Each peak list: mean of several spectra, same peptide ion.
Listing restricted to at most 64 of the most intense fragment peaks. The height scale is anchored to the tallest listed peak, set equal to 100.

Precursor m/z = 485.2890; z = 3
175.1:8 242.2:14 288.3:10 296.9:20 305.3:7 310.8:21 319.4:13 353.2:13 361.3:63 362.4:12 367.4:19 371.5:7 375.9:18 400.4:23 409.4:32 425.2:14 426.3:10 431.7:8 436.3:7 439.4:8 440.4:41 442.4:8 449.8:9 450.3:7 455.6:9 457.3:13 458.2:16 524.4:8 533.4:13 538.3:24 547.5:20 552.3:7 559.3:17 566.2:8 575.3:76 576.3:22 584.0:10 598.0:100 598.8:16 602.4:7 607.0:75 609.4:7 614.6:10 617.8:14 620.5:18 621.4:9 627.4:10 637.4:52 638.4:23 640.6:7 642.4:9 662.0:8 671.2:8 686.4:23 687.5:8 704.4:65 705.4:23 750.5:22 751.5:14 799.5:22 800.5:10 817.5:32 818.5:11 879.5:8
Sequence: IKPQAVIETLWR (0.99)
Modified residues: none
Calculated monoisotopic mass: 1452.8453 Da
Bond coverage: 8 of 11
Protein match: Acetolactate synthase isozyme 3 large subunit (ilvI, P00893)
Residues the ladder does not order: P3-A5, T9-L10
Assignments: y1 = 175.1; b2 = 242.2; y4^2+ = 288.3; b6^2+ = 319.4; y2 = 361.3; y2 13C = 362.4; b7^2+ = 375.9; y6^2+ = 409.4; a4 = 439.4; b8^2+ = 440.4; y3-17 = 457.3; b5 = 538.3; b10^2+ = 547.5; y4 = 575.3; y4 13C = 576.3; y10-18^2+ = 598.0; y10^2+ = 607.0; b6 = 637.4; b6 13C = 638.4; b11^2+ = 640.6; y11-18^2+ = 662.0; y11^2+ = 671.2; y5-18 = 686.4; y5-18 13C = 687.5; y5 = 704.4; y5 13C = 705.4; b7 = 750.5; b7 13C = 751.5; y6-18 = 799.5; y6-18 13C = 800.5; y6 = 817.5; y6 13C = 818.5; b8 = 879.5

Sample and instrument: The sample analysed here came from Escherichia coli. The peptide ions were fragmented by CID. MS2 resolution: low (0.5 m/z tolerance).